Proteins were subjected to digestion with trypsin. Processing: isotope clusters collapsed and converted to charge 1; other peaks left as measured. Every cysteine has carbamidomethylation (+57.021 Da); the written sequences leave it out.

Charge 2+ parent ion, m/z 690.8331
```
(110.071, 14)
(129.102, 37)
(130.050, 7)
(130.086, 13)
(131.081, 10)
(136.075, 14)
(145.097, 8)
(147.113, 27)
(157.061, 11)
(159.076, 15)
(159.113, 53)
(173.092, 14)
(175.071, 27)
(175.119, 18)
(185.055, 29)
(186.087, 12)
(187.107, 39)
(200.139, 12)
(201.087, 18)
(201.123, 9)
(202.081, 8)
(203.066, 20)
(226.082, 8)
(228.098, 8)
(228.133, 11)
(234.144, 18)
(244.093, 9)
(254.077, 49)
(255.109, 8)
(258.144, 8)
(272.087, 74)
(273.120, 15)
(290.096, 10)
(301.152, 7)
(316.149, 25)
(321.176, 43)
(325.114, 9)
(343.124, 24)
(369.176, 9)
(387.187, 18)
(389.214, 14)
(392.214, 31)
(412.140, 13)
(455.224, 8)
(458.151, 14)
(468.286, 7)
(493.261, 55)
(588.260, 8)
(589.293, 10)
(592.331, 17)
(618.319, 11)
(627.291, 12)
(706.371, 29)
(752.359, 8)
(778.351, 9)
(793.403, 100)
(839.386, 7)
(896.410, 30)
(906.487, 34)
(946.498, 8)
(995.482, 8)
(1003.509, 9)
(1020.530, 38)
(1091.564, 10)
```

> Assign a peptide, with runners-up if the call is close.
#1 DSSANLSNVTASSK (99%)

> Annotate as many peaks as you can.
129.102 y1-H2O
130.086 y1-NH3
131.081 internal-SA-CO
145.097 internal-TA-CO
147.113 y1
159.076 internal-SA
173.092 internal-TA
175.071 a2
185.055 b2-H2O
186.087 internal-AN
200.139 internal-NL-CO
201.123 internal-LS
202.081 internal-SN
203.066 b2
228.133 internal-NL
234.144 y2
255.109 internal-SAN-H2O
272.087 b3-H2O
273.120 internal-SAN
290.096 b3
301.152 internal-SNV
321.176 y3
343.124 b4-H2O
392.214 y4
458.151 b5-NH3
493.261 y5
588.260 b6
592.331 y6
706.371 y7
793.403 y8
906.487 y9
1003.509 y10-NH3
1020.530 y10
1091.564 y11

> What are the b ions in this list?
b2, b3 and b6.

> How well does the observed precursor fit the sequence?
The expected m/z is 690.8337, making the error -0.9 ppm.

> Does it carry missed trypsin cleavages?
No, none.